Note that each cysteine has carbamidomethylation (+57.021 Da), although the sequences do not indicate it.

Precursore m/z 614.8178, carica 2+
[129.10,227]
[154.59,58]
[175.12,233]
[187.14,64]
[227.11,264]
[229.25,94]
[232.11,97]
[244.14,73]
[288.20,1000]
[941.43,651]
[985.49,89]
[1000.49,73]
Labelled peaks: [(175.12, "y(1)"), (288.20, "y(2)"), (985.49, "y(8)"), (244.14, "b(2)"), (941.43, "b(8)"), (227.11, "b(2)-NH3")]
Putative peptide: SRPVQEEDLR
Reliability: highly likely
Mods: none | Calculated monoisotopic mass: 1227.6208 Da | Mass error: +0.2 ppm | Bonds covered: 3 of 9 | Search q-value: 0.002 | Source protein: AO13 ankyrin (unc-44, Q17343) | Protein positions: 6775-6784 | Taxon: Caenorhabditis elegans | Precursor neutral mass: 1227.621 Da

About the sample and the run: The sample originates from Caenorhabditis elegans. Sample details: material: whole animals, neuronal proteins labelled by TurboID; genotype: pkc-1(nj3) loss of function; pan-neuronal TurboID; time: young adult; extract: streptavidin-enriched proteins, total peptides. For digestion, trypsin was used. Acquired on Q Exactive HF with HCD.